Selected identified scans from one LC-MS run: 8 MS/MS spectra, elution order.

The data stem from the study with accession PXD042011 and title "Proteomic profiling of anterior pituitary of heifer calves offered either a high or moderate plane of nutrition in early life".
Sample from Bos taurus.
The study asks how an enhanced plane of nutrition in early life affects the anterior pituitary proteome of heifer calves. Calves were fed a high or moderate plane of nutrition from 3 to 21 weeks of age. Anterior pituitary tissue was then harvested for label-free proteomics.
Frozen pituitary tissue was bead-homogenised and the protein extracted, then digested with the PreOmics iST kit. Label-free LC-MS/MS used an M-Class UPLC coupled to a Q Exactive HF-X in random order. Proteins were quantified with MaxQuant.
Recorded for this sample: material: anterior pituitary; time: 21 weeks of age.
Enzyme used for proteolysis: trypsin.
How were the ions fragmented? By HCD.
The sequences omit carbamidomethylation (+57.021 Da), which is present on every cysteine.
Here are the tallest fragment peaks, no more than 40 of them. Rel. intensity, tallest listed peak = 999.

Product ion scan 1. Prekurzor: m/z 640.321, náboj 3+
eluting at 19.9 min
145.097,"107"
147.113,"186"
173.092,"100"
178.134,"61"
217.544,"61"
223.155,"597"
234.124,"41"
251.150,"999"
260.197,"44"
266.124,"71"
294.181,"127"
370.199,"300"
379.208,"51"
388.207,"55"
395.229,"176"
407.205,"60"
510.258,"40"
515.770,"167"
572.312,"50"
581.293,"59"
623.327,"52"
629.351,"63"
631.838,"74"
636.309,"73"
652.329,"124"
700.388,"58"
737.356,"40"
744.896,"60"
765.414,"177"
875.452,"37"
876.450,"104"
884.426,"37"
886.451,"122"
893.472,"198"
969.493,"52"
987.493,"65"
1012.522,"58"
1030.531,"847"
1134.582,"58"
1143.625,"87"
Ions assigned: y1 +K = 147.113 | y2 +L = 260.197 | y13 2+ = 744.896 | b2 +TA = 173.092 | b9-H2O 2+ = 510.258 | a2 = 145.097
Assignment: TAEEPPQRQPPEPSDLK
Confidence: good
Formula: C82H131N23O30 | Explained intensity: 9% | Bonds covered: 4 of 16

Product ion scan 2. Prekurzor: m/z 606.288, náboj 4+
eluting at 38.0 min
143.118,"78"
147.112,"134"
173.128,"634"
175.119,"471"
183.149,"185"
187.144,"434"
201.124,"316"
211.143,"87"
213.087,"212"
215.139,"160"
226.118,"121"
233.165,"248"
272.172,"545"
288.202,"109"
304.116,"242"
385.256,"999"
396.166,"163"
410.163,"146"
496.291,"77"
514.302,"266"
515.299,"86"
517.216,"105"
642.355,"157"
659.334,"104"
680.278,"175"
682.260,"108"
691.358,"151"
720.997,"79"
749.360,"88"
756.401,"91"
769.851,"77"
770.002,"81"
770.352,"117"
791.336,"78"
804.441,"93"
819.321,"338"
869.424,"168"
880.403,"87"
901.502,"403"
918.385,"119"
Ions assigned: y1 +R = 175.119 | y2 +L = 288.202 | y3 +P = 385.256 | y4 +E = 514.302 | y5 +Q = 642.355 | y6 +N = 756.401 | b2 +SL = 201.124 | y4-H2O = 496.291 | a2 = 173.128
Assignment: SLEDHEAMRPLEEENQEPLR
Confidence: good
Formula: C100H160N30O38S | Explained intensity: 37% | Bonds covered: 7 of 19

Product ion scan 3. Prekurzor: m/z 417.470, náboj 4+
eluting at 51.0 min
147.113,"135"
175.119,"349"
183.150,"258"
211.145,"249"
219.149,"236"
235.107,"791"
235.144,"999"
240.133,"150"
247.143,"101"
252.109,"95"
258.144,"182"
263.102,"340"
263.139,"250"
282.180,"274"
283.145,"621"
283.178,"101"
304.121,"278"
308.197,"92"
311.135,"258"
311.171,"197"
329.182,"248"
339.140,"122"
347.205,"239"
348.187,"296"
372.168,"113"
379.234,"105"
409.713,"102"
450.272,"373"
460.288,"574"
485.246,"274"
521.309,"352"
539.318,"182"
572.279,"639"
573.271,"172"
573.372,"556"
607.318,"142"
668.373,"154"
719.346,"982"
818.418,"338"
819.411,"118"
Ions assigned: y1 +K = 147.113 | y3 +NS = 348.187 | y4 +H = 485.246 | y5 +S = 572.279 | y6 +F = 719.346 | y7 +V = 818.418 | y7 2+ = 409.713 | b2 +EK = 258.144 | b5 +PLA = 539.318 | b2-H2O = 240.133 | b4-H2O = 450.272 | b5-H2O = 521.309 | b6-H2O = 668.373 | int PLA = 282.180 | int SHN = 339.140 | int FSH = 372.168
Assignment: EKPLAFYVFSHNSK
Confidence: firm
Formula: C79H115N19O21 | Explained intensity: 39% | Bonds covered: 8 of 13

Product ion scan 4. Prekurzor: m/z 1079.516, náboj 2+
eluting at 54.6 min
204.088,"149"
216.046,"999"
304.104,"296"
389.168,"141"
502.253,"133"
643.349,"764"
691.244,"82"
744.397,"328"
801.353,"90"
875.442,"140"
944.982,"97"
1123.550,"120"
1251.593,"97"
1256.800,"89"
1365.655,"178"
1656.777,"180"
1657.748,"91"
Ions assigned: y6 = 643.349 | y7 +T = 744.397 | y8 +M = 875.442 | y10 +TF = 1123.550 | y11 +Q = 1251.593 | y12 +N = 1365.655 | y14 +YQ = 1656.777 | b4 = 389.168 | b5 +I = 502.253
Assignment: ATSEIYQNQTFMTPGSNLR
Confidence: good
Formula: C92H144N26O32S | Explained intensity: 52% | Bonds covered: 8 of 18

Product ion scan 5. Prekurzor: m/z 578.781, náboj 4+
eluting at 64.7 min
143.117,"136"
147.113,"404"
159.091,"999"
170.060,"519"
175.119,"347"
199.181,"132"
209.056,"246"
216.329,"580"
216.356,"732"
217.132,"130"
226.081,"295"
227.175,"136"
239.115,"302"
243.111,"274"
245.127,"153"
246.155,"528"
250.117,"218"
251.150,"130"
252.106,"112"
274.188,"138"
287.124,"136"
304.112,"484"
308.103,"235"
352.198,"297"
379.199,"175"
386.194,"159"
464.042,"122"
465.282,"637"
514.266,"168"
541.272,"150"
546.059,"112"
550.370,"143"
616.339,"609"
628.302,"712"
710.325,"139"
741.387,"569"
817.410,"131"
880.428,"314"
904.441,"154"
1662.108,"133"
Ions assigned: y1 +K = 147.113 | y4 +HQE = 541.272 | y5 +S = 628.302 | y6 +L = 741.387 | y7 +Y = 904.441 | b2 +NQ = 243.111 | b2-NH3 = 226.081 | int TLH = 352.198 | int TLHL = 465.282 | imm W = 159.091
Assignment: NQWDNTLHLANTYLSHQEK
Confidence: good
Formula: C101H150N30O33 | Explained intensity: 37% | Bonds covered: 6 of 18

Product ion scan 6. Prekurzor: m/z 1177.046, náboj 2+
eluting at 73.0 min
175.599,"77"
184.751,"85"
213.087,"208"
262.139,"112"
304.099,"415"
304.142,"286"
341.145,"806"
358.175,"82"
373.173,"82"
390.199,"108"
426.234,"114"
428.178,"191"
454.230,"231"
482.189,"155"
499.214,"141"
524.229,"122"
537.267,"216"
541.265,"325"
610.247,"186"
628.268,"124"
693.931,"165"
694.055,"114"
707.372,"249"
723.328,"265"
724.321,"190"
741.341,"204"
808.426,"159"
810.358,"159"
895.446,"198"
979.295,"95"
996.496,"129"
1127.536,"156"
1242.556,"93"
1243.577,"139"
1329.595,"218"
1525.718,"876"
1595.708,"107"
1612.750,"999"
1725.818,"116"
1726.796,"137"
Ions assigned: y2 +DK = 262.139 | y3 +Q = 390.199 | y4 +F = 537.267 | y6 +GL = 707.372 | y7 +T = 808.426 | y8 +S = 895.446 | y9 +T = 996.496 | y10 +M = 1127.536 | y11 +D = 1242.556 | y12 +S = 1329.595 | y14 +PV = 1525.718 | y15 +S = 1612.750 | y16 +I = 1725.818 | b7 = 741.341 | y3-NH3 = 373.173 | y15-NH3 = 1595.708 | b5-H2O = 482.189 | b6-H2O = 610.247 | b7-H2O = 723.328 | b7-NH3 = 724.321 | b8-H2O = 810.358 | int PD = 213.087 | int PDQ = 341.145 | int QISP = 426.234 | int SPDQ = 428.178 | int PDQI = 454.230 | int PDQIS = 541.265
Assignment: EASPDQISPVSDMTSTGLFQDK
Confidence: firm
Formula: C99H157N25O39S | Explained intensity: 78% | Bonds covered: 13 of 21

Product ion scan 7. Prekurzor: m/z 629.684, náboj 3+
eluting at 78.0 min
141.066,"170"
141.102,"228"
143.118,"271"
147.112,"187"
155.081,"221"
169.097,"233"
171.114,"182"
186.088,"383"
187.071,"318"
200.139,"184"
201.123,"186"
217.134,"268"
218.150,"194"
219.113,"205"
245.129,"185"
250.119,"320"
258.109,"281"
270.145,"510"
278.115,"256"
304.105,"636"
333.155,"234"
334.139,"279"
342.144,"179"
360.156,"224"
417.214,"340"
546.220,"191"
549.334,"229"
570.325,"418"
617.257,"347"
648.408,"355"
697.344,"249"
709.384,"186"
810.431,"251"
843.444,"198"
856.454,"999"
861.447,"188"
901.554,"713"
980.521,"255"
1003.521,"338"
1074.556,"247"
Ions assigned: y1 +K = 147.112 | y2 +A = 218.150 | y5 +FIA = 549.334 | y6 +V = 648.408 | y9 +PGV = 901.554 | b3 +(pyro)-QTF = 360.156 | b5 +GE = 546.220 | b6 +A = 617.257 | y2-H2O = 200.139 | y2-NH3 = 201.123 | b3-H2O = 342.144 | int GEA = 258.109 | int FGE = 334.139
Assignment: (pyro)-QTFGEAIKQPGVVFIAAK
Confidence: good
Formula: C89H139N21O24 | Explained intensity: 30% | Bonds covered: 8 of 17

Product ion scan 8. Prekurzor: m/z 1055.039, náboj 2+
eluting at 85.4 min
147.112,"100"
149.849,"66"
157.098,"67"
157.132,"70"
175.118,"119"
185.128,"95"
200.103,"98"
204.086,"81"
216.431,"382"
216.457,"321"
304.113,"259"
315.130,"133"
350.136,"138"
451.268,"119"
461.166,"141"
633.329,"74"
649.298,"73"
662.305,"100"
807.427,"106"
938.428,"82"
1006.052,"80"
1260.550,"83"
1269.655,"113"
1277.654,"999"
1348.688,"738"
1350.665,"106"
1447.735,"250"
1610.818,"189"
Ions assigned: y1 +R = 175.118 | y3 +YI = 451.268 | y6 +ENI = 807.427 | y10 = 1277.654 | y11 +A = 1348.688 | y12 +V = 1447.735 | y13 +Y = 1610.818 | b2 +LA = 185.128 | b6 = 662.305 | a2 = 157.132 | int AQ = 200.103 | int QGE = 315.130 | int GEY = 350.136
Assignment: LAQGEYVAPEMIENIYIR
Confidence: good
Formula: C95H149N23O29S | Explained intensity: 61% | Bonds covered: 8 of 17